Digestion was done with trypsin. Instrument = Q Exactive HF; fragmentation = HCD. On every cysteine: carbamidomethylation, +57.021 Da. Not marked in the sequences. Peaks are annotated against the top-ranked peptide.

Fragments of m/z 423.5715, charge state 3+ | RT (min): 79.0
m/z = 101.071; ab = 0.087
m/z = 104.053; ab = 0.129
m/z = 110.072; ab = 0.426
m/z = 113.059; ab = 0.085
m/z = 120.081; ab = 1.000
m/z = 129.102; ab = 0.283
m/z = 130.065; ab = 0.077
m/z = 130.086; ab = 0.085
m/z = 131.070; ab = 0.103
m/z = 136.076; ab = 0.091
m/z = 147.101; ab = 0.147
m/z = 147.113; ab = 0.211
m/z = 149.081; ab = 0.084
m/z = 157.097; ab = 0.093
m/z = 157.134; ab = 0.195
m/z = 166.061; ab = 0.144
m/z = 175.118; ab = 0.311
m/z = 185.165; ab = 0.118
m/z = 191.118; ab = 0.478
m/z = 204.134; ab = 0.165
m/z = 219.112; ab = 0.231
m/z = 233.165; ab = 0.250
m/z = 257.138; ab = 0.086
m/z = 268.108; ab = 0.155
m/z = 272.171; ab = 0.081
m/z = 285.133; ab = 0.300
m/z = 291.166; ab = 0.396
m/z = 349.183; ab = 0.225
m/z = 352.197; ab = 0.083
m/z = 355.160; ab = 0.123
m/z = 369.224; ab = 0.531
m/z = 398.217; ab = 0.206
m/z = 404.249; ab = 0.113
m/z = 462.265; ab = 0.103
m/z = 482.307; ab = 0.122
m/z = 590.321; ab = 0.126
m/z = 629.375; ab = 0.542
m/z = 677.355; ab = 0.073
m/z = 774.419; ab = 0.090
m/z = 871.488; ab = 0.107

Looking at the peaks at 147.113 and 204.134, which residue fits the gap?
The residue matching the gap of 57.021 is glycine (G), residue mass 57.021.

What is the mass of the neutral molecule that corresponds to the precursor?
The calculation (m/z − 1.00728) × 3 returns 1267.693 Da.

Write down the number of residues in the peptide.
Number of residues: 11.

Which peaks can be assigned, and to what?
mz,ion
147.113,y1
204.134,y2
291.166,y3
404.249,y4
871.488,y8
398.217,b3
129.102,y1-H2O
130.086,y1-NH3
233.165,a2
355.160,internal-PEQ
101.071,immonium Q
110.072,immonium H
120.081,immonium F

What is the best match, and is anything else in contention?
LFHPEQLISGK
Probability correct: 99%

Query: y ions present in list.
y1, y2, y3, y4 and y8.

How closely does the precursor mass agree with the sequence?
Computed m/z 423.5714, giving +0.2 ppm error.